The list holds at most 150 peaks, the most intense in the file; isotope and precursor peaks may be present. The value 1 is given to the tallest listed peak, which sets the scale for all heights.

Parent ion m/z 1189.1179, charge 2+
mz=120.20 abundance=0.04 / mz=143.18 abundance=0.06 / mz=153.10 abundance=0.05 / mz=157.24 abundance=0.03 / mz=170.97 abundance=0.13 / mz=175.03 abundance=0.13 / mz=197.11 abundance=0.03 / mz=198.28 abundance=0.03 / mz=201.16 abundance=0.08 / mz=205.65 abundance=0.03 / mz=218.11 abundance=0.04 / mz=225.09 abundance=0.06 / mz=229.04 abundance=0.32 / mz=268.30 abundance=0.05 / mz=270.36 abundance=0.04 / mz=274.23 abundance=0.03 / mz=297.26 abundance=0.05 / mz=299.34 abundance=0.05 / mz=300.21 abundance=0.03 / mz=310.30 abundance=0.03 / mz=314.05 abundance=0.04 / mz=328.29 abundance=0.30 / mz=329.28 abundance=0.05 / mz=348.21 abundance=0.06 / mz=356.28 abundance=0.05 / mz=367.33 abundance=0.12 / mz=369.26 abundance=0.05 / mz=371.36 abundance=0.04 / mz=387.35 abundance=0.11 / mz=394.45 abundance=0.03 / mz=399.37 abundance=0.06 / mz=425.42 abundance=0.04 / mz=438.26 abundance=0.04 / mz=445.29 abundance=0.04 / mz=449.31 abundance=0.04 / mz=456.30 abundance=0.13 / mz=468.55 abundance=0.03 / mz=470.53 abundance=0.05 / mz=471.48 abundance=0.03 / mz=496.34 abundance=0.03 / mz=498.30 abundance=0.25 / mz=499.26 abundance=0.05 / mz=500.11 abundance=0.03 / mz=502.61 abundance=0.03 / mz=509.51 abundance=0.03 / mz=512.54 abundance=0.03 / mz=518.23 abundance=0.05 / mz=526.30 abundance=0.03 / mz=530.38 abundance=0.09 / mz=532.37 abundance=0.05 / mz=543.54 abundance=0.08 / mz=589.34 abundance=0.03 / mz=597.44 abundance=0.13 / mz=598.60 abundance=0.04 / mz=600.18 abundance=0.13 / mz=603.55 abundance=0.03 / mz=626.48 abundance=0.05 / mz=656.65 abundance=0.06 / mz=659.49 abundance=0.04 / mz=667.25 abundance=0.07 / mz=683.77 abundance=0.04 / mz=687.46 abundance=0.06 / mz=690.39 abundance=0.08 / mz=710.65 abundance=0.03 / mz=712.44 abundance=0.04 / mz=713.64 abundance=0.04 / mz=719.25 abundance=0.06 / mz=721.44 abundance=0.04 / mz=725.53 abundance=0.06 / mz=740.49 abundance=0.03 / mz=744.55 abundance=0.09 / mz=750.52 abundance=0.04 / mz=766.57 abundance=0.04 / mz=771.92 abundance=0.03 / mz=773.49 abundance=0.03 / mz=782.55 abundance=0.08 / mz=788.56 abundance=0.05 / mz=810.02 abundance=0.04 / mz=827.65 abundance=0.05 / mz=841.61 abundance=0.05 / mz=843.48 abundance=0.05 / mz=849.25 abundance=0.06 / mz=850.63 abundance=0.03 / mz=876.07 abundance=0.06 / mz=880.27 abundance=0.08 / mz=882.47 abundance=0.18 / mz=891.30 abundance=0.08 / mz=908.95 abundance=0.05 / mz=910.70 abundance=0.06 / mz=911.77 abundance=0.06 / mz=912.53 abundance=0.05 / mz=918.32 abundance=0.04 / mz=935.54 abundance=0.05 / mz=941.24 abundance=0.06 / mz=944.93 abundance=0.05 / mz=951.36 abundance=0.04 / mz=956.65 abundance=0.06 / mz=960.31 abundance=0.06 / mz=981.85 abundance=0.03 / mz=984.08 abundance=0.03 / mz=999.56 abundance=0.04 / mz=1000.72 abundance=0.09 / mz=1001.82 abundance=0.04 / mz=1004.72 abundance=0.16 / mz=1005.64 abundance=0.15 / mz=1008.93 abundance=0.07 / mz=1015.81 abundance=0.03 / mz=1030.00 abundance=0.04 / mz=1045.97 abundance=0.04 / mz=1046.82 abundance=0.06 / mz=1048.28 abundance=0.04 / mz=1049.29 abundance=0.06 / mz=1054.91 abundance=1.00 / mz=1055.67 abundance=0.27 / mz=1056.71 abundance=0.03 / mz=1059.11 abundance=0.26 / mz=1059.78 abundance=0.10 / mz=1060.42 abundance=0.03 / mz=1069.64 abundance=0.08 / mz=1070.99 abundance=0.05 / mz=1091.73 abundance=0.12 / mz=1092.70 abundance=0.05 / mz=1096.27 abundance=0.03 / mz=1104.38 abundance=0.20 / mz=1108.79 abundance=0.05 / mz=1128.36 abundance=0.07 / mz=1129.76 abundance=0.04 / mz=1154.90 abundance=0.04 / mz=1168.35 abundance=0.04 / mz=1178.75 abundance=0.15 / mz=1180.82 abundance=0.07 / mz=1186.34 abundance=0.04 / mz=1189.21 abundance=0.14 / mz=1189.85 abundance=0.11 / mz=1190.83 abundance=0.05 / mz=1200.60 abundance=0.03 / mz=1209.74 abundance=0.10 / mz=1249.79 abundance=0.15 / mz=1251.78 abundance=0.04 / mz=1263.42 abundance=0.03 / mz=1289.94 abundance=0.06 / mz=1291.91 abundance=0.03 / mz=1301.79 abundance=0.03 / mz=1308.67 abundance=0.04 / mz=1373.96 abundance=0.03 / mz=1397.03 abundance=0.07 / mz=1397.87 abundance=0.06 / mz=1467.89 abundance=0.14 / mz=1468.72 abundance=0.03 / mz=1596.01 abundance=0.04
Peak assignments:
- 175.03: y(1) +R
- 274.23: y(2) +V
- 387.35: y(3) +L
- 543.54: y(5) +GV
- 687.46: y(7) +GS
- 744.55: y(8) +G
- 1004.72: y(10) +PY
- 1091.73: y(11) +S
- 1178.75: y(12) +S
- 1249.79: y(13) +A
- 1467.89: y(15) +AF
- 1596.01: y(16) +Q
- 1054.91: y(21)^2
- 1104.38: y(22)^2 +V
- 270.36: b(3) +AVV
- 367.33: b(4) +P
- 498.30: b(5) +M
- 597.44: b(6) +V
- 725.53: b(7) +Q
- 782.55: b(8) +G
- 910.70: b(9) +Q
- 157.24: y(1)-H2O
- 153.10: b(2)-H2O
- 143.18: a(2)
- 120.20: imm. F
- 499.26: b(5) isotope
- 598.60: b(6) isotope
- 1092.70: y(11) isotope
- 1468.72: y(15) isotope
Candidates:
1. AVVPMVQGQAFASSPYGGSGVLVR, probability 0.99
Modifications: none
Molecular formula: C106H169N29O31S
Calculated mass: 2376.2260 Da
Precursor error: -2.0 ppm
Intensity explained: 33%
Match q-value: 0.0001

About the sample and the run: Sample source (organism): Methylorubrum extorquens PA1. Experimental condition: strain: PA1; material: bacterial cells. Proteolytic enzyme: trypsin. Run on Orbitrap Fusion, fragmented with HCD. Expect fragment mass errors of up to 0.5 m/z.